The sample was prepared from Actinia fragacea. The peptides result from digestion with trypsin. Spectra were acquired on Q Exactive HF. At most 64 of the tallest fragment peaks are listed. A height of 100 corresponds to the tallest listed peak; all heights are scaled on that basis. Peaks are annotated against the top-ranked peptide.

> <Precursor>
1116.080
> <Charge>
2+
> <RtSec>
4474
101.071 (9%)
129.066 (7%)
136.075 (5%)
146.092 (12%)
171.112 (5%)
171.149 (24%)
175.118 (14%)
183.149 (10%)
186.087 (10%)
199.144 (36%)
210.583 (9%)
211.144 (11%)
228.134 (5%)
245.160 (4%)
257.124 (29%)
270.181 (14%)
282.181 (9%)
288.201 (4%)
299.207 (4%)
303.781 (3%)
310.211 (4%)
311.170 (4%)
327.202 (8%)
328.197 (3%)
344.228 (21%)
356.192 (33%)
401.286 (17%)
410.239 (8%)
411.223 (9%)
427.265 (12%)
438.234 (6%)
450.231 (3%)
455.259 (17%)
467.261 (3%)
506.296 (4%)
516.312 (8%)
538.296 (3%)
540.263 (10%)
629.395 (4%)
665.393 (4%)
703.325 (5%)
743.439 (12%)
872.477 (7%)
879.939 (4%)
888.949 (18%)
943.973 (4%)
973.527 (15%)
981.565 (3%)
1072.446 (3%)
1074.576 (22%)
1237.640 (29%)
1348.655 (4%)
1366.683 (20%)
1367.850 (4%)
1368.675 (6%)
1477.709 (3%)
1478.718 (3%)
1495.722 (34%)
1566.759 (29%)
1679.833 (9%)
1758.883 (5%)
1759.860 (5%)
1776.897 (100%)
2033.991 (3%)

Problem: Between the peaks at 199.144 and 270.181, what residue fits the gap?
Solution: Measured gap 71.037 versus residue mass 71.037: a match to alanine (A).

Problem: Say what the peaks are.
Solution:
175.118: y1
288.201: y2
401.286: y3
516.312: y4
629.395: y5
743.439: y6
872.477: y7
973.527: y8
1074.576: y9
1237.640: y10
1366.683: y11
1495.722: y12
1566.759: y13
1679.833: y14
1776.897: y15
888.949: y15^2
199.144: b2
270.181: b3
327.202: b4
455.259: b5
665.393: b7
1477.709: y12-H2O
1758.883: y15-H2O
1759.860: y15-NH3
879.939: y15-H2O^2
943.973: y16-H2O^2
438.234: b5-NH3
171.149: a2
299.207: a4
427.265: a5
129.066: int. AG
171.112: int. VA
183.149: int. PL-CO
186.087: int. GQ
211.144: int. PL
228.134: int. NL
257.124: int. AGQ
282.181: int. PLA
356.192: int. VAGQ
410.239: int. QPLA
411.223: int. PLAE
540.263: int. PLAEE
703.325: int. PLAEEY
101.071: imm(Q)
136.075: imm(Y)
1478.718: y12-H2O iso1

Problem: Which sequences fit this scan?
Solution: VVAGQPLAEEYTTENLDLIR, probability 99%

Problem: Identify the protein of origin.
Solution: C-1-tetrahydrofolate synthase, cytoplasmic (LOC116289095, A0A6P8HH08, Actinia tenebrosa), residues 714 to 733.

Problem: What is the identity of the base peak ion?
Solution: The peak at m/z 1776.897 belongs to y15, i.e. the last 15 residues (PLAEEYTTENLDLIR), charge 1+.

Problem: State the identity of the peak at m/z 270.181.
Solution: Identity of m/z 270.181: b3 - the first 3 residues (VVA), charge 1+.

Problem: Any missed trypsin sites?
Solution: None were missed.